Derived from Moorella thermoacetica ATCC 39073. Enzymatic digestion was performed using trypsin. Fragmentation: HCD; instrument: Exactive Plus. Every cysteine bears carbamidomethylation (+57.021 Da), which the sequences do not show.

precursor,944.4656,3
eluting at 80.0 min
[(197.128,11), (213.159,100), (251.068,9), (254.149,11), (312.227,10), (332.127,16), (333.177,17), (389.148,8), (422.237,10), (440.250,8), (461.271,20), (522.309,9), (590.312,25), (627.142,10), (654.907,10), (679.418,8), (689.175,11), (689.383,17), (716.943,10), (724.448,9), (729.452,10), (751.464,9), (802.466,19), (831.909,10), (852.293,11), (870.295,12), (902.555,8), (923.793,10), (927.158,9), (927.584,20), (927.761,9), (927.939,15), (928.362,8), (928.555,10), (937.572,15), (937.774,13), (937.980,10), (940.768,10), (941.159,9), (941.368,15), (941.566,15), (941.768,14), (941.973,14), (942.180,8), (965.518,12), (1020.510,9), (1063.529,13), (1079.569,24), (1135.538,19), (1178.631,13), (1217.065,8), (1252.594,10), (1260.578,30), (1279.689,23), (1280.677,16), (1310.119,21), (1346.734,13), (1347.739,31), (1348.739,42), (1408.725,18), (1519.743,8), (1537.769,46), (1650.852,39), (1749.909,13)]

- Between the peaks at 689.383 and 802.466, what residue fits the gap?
  Gap of 113.083 observed, consistent with residue mass 113.084 for leucine or isoleucine (L/I).

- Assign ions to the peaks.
  y3+ +GEK (333.18) | y4+ +K (461.27) | y5+ +E (590.31) | y6+ +V (689.38) | y7+ +L (802.47) | y8+ +Y (965.52) | y9+ +N (1079.57) | y10+ +V (1178.63) | y11+ +T (1279.69) | y12+ +E (1408.73) | y13+ +E (1537.77) | y14+ +I (1650.85) | y15+ +V (1749.91) | y18++ +SCE (1063.53) | y20++ +GS (1135.54) | y21++ +M(diox) (1217.07) | y22++ +S (1260.58) | y23++ +V (1310.12) | b2+ +VI (213.16) | b3+ +V (312.23) | y13-H2O+ (1519.74) | internal SM(diox) (251.07) | internal CEV (389.15)

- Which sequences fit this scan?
  VIVSM(diox)GSSCEVIEETVNYLVEKGEK
ID confidence: highly likely

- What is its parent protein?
  Pyruvate:ferredoxin oxidoreductase (Moth_0064, Q2RMD6), residues 270 to 294 (shared; other genes: 1).